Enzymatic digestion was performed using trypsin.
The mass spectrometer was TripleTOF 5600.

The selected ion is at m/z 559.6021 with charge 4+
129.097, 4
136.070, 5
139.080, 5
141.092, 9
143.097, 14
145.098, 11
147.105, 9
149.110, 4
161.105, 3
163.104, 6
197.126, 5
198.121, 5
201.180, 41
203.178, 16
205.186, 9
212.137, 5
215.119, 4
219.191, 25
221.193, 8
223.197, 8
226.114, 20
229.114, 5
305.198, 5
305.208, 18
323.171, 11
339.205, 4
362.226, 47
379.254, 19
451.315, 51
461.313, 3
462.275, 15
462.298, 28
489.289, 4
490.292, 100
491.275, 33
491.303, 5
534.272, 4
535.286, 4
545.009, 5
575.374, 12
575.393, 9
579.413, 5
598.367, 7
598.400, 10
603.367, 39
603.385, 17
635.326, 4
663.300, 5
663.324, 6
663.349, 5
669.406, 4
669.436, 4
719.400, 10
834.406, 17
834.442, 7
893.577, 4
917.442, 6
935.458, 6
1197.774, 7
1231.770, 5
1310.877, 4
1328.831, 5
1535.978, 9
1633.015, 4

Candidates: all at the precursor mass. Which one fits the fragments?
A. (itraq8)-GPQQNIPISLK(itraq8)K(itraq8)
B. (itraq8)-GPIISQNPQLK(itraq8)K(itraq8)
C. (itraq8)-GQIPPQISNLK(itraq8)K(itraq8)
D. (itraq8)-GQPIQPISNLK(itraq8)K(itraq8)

C. Totals of matched b and y ions: 1 for A, 1 for B, 8 for C and 5 for D.

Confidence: 99%
Annotation: y1 (451.315), y5 (1197.774), y6 (1310.877), y8 (1535.978), y9 (1633.015), y9+++ (545.009), b2 (490.292), b3 (603.385), a2 (462.298), a3 (575.374), internal PPQ (323.171)